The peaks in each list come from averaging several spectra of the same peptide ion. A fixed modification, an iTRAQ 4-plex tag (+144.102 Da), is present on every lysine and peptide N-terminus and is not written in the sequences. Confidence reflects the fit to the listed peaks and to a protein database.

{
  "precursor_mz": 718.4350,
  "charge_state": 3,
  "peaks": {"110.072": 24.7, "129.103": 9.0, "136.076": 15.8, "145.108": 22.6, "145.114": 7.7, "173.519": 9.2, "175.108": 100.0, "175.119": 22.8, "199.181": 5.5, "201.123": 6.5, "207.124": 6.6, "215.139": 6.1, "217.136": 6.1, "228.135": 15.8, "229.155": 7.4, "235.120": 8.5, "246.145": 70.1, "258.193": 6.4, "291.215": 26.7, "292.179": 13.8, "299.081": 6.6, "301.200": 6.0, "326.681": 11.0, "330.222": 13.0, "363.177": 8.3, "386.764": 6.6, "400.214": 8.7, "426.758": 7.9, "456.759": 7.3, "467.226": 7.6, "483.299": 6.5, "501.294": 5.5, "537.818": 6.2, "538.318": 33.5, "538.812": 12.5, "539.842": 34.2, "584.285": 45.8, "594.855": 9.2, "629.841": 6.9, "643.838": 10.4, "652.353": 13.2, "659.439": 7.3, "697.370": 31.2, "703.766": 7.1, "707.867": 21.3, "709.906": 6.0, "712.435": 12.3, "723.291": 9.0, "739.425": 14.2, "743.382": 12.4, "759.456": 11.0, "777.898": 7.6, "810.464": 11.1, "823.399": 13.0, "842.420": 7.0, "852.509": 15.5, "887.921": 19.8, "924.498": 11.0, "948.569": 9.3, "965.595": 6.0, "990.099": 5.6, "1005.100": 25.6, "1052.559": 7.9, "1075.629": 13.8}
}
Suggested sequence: LKEITSDLLIKYER [almost certain]
Mods: only the fixed ones
Calculated mass: 2152.2833 Da
Cleavages seen: 9 of 13
Organism: Plasmodium falciparum
What each peak is:
  175.119 y1
  467.226 y3
  739.425 y4
  852.509 y5
  426.758 y5²⁺
  965.595 y6
  483.299 y6²⁺
  539.842 y7²⁺
  948.569 y13²⁺
  258.193 b1
  659.439 b3
  330.222 b3²⁺
  386.764 b4²⁺
  1075.629 b7
  538.318 b7²⁺
  594.855 b8²⁺
  990.099 b13²⁺
  712.435 prec-H2O³⁺
  136.076 imm Y
  145.108 whole tag
  538.812 b7²⁺ M+1

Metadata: Sampled organism(s): Plasmodium falciparum. Fragmentation technique: HCD.